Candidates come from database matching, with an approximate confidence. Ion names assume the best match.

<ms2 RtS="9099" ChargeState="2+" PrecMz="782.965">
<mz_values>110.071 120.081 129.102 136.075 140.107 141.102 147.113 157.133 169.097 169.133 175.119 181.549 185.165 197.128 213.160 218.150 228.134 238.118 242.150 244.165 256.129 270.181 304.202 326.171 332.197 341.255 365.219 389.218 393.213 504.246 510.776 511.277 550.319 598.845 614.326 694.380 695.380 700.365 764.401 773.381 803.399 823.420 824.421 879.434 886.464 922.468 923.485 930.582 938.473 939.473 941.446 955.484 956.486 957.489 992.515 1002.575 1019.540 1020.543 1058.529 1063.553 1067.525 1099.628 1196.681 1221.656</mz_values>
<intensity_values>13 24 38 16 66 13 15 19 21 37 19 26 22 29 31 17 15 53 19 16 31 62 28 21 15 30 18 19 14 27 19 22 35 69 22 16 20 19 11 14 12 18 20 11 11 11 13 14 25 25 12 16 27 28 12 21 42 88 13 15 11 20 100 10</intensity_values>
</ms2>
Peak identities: 1196.681 y9+, 598.845 y9++, 270.181 b3+, 129.102 y1-H2O+, 550.319 y8++, 213.160 b2+, 120.081 imm F, 185.165 a2+, 1002.575 y7+, 1099.628 y8+, 389.218 int. QIF, 147.113 y1+
Ranked matches:
1. VLGVPPPQIFWK[Propionyl]K [fairly confident]
PTMs: propionylation on K12 | Molecular formula: C79H121N17O16 | Calculated mass: 1563.9177 Da | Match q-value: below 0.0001 | Protein: Palladin (PALLD, Q8WX93) | Residues: 1257-1269 | Measured neutral mass: 1563.915 Da | Residues whose order the peaks leave open: V1-L2, P7-K12

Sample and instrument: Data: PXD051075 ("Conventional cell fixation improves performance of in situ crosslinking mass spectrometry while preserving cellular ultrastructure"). Species in the dataset: Escherichia coli and Homo sapiens. Conditions of this sample: strain: A549; material: cells; treatment: 4% formaldehyde fixation; dose: 1 mM labeling reagent; time: 30 min labeling; medium: Ham's F-12K with 10% FBS. The digesting enzyme was trypsin. MS/MS on Orbitrap Eclipse, fragmentation by HCD.